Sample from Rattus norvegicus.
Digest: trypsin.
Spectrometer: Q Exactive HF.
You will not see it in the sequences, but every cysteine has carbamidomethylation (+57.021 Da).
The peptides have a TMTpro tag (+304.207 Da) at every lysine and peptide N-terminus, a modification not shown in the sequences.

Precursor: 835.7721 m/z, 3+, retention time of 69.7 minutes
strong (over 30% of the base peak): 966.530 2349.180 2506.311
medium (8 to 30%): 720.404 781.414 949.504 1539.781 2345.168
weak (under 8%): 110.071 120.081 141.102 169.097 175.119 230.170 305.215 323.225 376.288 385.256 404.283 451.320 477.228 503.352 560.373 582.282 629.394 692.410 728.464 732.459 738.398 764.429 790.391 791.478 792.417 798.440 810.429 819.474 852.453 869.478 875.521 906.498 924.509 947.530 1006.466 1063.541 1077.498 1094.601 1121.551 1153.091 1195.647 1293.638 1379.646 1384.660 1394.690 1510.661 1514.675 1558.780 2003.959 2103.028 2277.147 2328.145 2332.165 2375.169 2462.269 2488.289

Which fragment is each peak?
175.119 is y1+ +R; 385.256 is y3+ +PL; 798.440 is y6+ +PCR; 869.478 is y7+ +A; 966.530 is y8+ +P; 1558.780 is y14+; 404.283 is b1+ +V; 503.352 is b2+ +V; 560.373 is b3+ +G; 720.404 is b4+ +C; 819.474 is b5+ +V; 947.530 is b6+ +Q; 1094.601 is b7+ +F; 1195.647 is b8+ +T; 1539.781 is b12+; 781.414 is y6-NH3+; 852.453 is y7-NH3+; 949.504 is y8-NH3+; 1063.541 is y9-H2O+; 1121.551 is y10-NH3+; 1293.638 is y12-NH3+; 1394.690 is y13-NH3+; 2103.028 is b17-H2O+; 376.288 is a1+; 692.410 is a4+; 791.478 is a5+; 141.102 is internal-PA-CO; 169.097 is internal-PA; 582.282 is internal-PAPCR; 120.081 is F immonium; 305.215 is whole tag

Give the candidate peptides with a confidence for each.
1. VVGCVQFTTAGDPAPCRPLR - 0.99

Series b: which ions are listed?
b1, b2, b3, b4, b5, b6, b7, b8 and b12.

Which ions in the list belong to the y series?
y1, y3, y6, y7, y8 and y14.

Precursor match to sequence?
The calculated m/z comes out at 835.7724, for an error of -0.3 ppm.